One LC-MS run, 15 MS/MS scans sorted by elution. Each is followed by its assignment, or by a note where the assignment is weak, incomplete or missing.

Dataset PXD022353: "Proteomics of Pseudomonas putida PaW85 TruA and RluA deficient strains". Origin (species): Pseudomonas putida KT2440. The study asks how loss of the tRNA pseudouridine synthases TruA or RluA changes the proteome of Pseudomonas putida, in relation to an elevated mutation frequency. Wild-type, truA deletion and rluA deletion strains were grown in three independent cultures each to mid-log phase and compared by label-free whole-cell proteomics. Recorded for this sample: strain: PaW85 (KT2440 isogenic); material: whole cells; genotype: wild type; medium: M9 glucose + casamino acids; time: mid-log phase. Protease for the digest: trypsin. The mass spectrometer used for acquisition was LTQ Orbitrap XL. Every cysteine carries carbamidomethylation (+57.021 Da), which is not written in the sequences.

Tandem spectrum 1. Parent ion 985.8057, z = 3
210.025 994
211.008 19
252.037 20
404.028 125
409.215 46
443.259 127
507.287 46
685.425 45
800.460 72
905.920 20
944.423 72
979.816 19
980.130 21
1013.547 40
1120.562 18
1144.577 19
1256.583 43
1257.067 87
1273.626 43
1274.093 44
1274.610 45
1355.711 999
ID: ALSHPHSVDSLPTSANQEDHVSMAPAAGK as its M+1 isotope, 60% / something else, 40%
Peak annotations:
210.025 994 ?
211.008 19 ?
252.037 20 ?
404.028 125 ?
409.215 46 b4
443.259 127 y5
507.287 46 ?
685.425 45 ?
800.460 72 ?
905.920 20 y18++
944.423 72 ?
979.816 19 precursor-NH3+++
980.130 21 ?
1013.547 40 ?
1120.562 18 ?
1144.577 19 b11
1256.583 43 b24++
1257.067 87 ?
1273.626 43 y25++
1274.093 44 ?
1274.610 45 ?
1355.711 999 ?

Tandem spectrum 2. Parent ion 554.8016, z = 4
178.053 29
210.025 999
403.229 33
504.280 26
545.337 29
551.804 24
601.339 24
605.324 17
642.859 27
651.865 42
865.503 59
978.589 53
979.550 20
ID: LLHNPERIEVTPPNTTVER as its M+1 isotope, 90%
Peak annotations:
178.053 29 ?
210.025 999 ?
403.229 33 y3
504.280 26 y4
545.337 29 ?
551.804 24 b9++
601.339 24 b10++
605.324 17 y5
642.859 27 b11-H2O++
651.865 42 b11++
865.503 59 ?
978.589 53 ?
979.550 20 ?

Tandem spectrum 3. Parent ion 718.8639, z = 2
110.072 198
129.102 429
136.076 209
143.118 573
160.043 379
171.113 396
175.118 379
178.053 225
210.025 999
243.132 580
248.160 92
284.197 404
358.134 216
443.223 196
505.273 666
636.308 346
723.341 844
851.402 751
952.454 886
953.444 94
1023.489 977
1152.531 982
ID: GIIEATQSMGATTR as its M+1 isotope, 99%
Peak annotations:
110.072 198 ?
129.102 429 ?
136.076 209 ?
143.118 573 a2
160.043 379 ?
171.113 396 b2
175.118 379 y1
178.053 225 ?
210.025 999 ?
243.132 580 internal-IE
248.160 92 ?
284.197 404 b3
358.134 216 ?
443.223 196 ?
505.273 666 y5
636.308 346 y6
723.341 844 y7
851.402 751 y8
952.454 886 y9
953.444 94 ?
1023.489 977 y10
1152.531 982 y11

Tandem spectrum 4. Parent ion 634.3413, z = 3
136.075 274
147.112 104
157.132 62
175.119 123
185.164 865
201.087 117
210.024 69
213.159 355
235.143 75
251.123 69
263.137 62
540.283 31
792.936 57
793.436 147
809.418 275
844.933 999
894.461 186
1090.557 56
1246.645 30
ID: IVAEQ[+0.9840]LGVKEEEVTVEK, 85% / something else, 15%
Peak annotations:
136.075 274 ?
147.112 104 y1
157.132 62 ?
175.119 123 ?
185.164 865 a2
201.087 117 internal-AE
210.024 69 ?
213.159 355 b2
235.143 75 ?
251.123 69 ?
263.137 62 ?
540.283 31 ?
792.936 57 ?
793.436 147 b8-H2O
809.418 275 y14++
844.933 999 y15++
894.461 186 y16++
1090.557 56 y9
1246.645 30 y11

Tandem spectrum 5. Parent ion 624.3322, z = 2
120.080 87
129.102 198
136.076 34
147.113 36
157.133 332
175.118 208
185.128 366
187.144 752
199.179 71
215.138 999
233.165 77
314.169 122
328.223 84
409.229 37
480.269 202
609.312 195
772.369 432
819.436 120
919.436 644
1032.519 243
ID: TLIFYEAPHR as its M+1 isotope, 99%
Peak annotations:
120.080 87 Imm-F
129.102 198 ?
136.076 34 Imm-Y
147.113 36 ?
157.133 332 ?
175.118 208 y1
185.128 366 ?
187.144 752 a2
199.179 71 ?
215.138 999 b2
233.165 77 ?
314.169 122 ?
328.223 84 b3
409.229 37 y3
480.269 202 y4
609.312 195 y5
772.369 432 y6
819.436 120 ?
919.436 644 y7
1032.519 243 y8

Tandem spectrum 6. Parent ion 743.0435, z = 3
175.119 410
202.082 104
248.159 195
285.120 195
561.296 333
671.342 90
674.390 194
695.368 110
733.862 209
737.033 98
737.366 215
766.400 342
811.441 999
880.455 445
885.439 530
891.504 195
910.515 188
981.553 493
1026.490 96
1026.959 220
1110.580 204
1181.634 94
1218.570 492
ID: GTQDLRVDFADKNAGYNLTK as its M+1 isotope, 90%
Peak annotations:
175.119 410 ?
202.082 104 ?
248.159 195 y2
285.120 195 ?
561.296 333 ?
671.342 90 b6
674.390 194 ?
695.368 110 y6
733.862 209 ?
737.033 98 precursor-NH3+++
737.366 215 precursor-NH3+++ 13C
766.400 342 y7
811.441 999 ?
880.455 445 y8
885.439 530 b8
891.504 195 ?
910.515 188 ?
981.553 493 ?
1026.490 96 ?
1026.959 220 ?
1110.580 204 ?
1181.634 94 ?
1218.570 492 b11

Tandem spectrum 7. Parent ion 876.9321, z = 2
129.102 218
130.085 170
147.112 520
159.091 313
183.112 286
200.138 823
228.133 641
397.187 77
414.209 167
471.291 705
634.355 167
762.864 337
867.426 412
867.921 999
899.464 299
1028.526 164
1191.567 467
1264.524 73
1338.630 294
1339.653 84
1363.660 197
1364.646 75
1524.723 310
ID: QVWFYEHQYPAGVK as its M+1 isotope, 99%
Peak annotations:
129.102 218 y1-H2O
130.085 170 y1-NH3
147.112 520 y1
159.091 313 Imm-W
183.112 286 ?
200.138 823 a2
228.133 641 b2
397.187 77 b3-NH3
414.209 167 b3
471.291 705 y5
634.355 167 y6
762.864 337 y12++
867.426 412 precursor-H2O++
867.921 999 precursor-NH3++
899.464 299 y8
1028.526 164 y9
1191.567 467 y10
1264.524 73 b9-NH3
1338.630 294 y11
1339.653 84 ?
1363.660 197 ?
1364.646 75 ?
1524.723 310 y12

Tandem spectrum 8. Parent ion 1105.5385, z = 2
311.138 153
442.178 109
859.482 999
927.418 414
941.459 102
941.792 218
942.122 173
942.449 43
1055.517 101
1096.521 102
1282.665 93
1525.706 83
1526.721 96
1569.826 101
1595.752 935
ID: YFMLKQDN[+0.9840]IKPEEYFSR as its M+1 isotope, 55% / YFMLKQ[+0.9840]DNIKPEEYFSR as its M+1 isotope, 25% / YFMLKQDNIKPEEYFSR as its M+2 isotope, 5%
Either deamidation, or the instrument picked a heavier isotope.
Peak annotations (top candidate):
311.138 153 b2
442.178 109 b3
859.482 999 ?
927.418 414 y7
941.459 102 y15-NH3++
941.792 218 ?
942.122 173 ?
942.449 43 ?
1055.517 101 y8
1096.521 102 precursor-NH3++
1282.665 93 b10
1525.706 83 ?
1526.721 96 y12
1569.826 101 ?
1595.752 935 ?

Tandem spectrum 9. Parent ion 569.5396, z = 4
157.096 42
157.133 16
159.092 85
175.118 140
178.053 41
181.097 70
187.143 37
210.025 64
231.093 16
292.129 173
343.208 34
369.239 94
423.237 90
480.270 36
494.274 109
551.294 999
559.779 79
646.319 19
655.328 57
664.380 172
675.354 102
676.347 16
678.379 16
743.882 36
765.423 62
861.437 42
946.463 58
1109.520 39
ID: YQSPKDNLYVTEATIGATFR as its M+1 isotope, 99%
Peak annotations:
157.096 42 ?
157.133 16 ?
159.092 85 ?
175.118 140 y1
178.053 41 ?
181.097 70 ?
187.143 37 ?
210.025 64 ?
231.093 16 ?
292.129 173 b2
343.208 34 ?
369.239 94 ?
423.237 90 y3
480.270 36 ?
494.274 109 y4
551.294 999 y5
559.779 79 ?
646.319 19 b11-H2O++
655.328 57 b11++
664.380 172 y6
675.354 102 ?
676.347 16 ?
678.379 16 ?
743.882 36 ?
765.423 62 y7
861.437 42 ?
946.463 58 b8
1109.520 39 b9

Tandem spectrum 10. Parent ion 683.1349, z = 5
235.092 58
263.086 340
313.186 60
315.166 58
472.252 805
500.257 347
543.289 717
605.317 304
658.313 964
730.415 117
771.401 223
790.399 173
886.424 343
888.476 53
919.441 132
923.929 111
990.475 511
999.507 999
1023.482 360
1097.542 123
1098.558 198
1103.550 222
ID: AVTQLFDQLHDHSLHPAAPDMSIDLDAPAER as its M+1 isotope, 55% / something else, 45%
Peak annotations:
235.092 58 ?
263.086 340 ?
313.186 60 ?
315.166 58 ?
472.252 805 y4
500.257 347 y9++
543.289 717 y5
605.317 304 ?
658.313 964 y6
730.415 117 ?
771.401 223 y7
790.399 173 ?
886.424 343 y8
888.476 53 ?
919.441 132 ?
923.929 111 ?
990.475 511 ?
999.507 999 y9
1023.482 360 ?
1097.542 123 b20++
1098.558 198 ?
1103.550 222 ?

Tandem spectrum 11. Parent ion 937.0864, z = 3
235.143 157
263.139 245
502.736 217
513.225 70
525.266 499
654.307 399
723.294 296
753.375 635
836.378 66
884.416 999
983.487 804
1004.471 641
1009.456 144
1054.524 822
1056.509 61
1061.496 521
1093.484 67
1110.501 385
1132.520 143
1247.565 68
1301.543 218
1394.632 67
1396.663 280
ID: QEGFNYQGYVDIFDAGPAIECDTAK as its M+1 isotope, 90%
Peak annotations:
235.143 157 ?
263.139 245 ?
502.736 217 y9++
513.225 70 ?
525.266 499 ?
654.307 399 ?
723.294 296 y6
753.375 635 ?
836.378 66 y7
884.416 999 ?
983.487 804 ?
1004.471 641 y9
1009.456 144 ?
1054.524 822 ?
1056.509 61 ?
1061.496 521 y10
1093.484 67 ?
1110.501 385 ?
1132.520 143 y11
1247.565 68 y12
1301.543 218 b11
1394.632 67 y13
1396.663 280 ?

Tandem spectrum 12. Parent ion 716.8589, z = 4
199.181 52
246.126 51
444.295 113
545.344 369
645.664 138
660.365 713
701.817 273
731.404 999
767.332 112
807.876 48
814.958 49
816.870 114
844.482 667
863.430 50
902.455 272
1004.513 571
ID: LASSPAELCRDSDMVLLCLADTAVVR as its M+2 isotope, 90%
Peak annotations:
199.181 52 ?
246.126 51 ?
444.295 113 y4
545.344 369 y5
645.664 138 ?
660.365 713 y6
701.817 273 b13++
731.404 999 y7
767.332 112 b14++
807.876 48 b15-H2O++
814.958 49 ?
816.870 114 b15++
844.482 667 y8
863.430 50 ?
902.455 272 ?
1004.513 571 y9

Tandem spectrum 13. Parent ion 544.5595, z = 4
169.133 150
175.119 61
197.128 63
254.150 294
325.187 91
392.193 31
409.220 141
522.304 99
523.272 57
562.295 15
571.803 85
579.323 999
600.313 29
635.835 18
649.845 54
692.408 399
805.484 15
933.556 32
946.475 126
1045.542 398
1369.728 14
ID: FSGVAHSLFVPVGAILGIYAR as its M+1 isotope, 99%
Peak annotations:
169.133 150 internal-VP-CO
175.119 61 y1
197.128 63 internal-VP
254.150 294 internal-PVG
325.187 91 internal-PVGA
392.193 31 y3-NH3
409.220 141 y3
522.304 99 y4
523.272 57 b10++
562.295 15 y5-NH3
571.803 85 b11++
579.323 999 y5
600.313 29 ?
635.835 18 ?
649.845 54 b13++
692.408 399 y6
805.484 15 y7
933.556 32 y9
946.475 126 b9
1045.542 398 b10
1369.728 14 b14

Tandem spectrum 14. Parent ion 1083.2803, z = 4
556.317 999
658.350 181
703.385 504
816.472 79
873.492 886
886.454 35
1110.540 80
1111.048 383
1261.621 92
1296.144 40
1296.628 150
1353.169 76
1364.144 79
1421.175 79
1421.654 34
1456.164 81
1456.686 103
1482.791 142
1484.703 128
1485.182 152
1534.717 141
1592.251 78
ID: EVSQDRPFLGICVGMQALLEHSEENAGVDCIGLFPGQVR as its M+2 isotope, 30% / EVSQDRPFLGICVGMQALLEHSEEN[+0.9840]AGVDCIGLFPGQVR as its M+1 isotope, 15% / EVSQ[+0.9840]DRPFLGICVGMQALLEHSEENAGVDCIGLFPGQVR as its M+1 isotope, 5% / EVSQDRPFLGICVGMQ[+0.9840]ALLEHSEENAGVDCIGLFPGQVR as its M+1 isotope, 5% / something else, 45%
Either deamidation, or the instrument picked a heavier isotope.
Peak annotations (top candidate):
556.317 999 y5
658.350 181 ?
703.385 504 y6
816.472 79 y7
873.492 886 y8
886.454 35 ?
1110.540 80 ?
1111.048 383 ?
1261.621 92 y11
1296.144 40 ?
1296.628 150 ?
1353.169 76 ?
1364.144 79 ?
1421.175 79 ?
1421.654 34 ?
1456.164 81 b26++
1456.686 103 ?
1482.791 142 ?
1484.703 128 b27++
1485.182 152 ?
1534.717 141 y28-H2O++
1592.251 78 ?

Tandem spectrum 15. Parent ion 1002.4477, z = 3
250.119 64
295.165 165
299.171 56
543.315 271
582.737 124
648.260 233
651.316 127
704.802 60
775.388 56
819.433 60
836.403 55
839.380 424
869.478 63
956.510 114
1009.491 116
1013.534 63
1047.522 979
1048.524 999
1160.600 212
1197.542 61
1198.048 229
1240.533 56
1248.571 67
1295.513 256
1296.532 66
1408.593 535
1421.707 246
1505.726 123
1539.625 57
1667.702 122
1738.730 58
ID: GGEGAAREFCEMIMQAQGTLDSANANYL as its M+1 isotope, 85% / something else, 15%
Peak annotations:
250.119 64 ?
295.165 165 y2
299.171 56 ?
543.315 271 ?
582.737 124 b11++
648.260 233 b12++
651.316 127 ?
704.802 60 b13++
775.388 56 ?
819.433 60 ?
836.403 55 ?
839.380 424 ?
869.478 63 ?
956.510 114 ?
1009.491 116 ?
1013.534 63 ?
1047.522 979 ?
1048.524 999 ?
1160.600 212 ?
1197.542 61 ?
1198.048 229 ?
1240.533 56 ?
1248.571 67 ?
1295.513 256 b12
1296.532 66 ?
1408.593 535 b13
1421.707 246 ?
1505.726 123 ?
1539.625 57 b14
1667.702 122 b15
1738.730 58 b16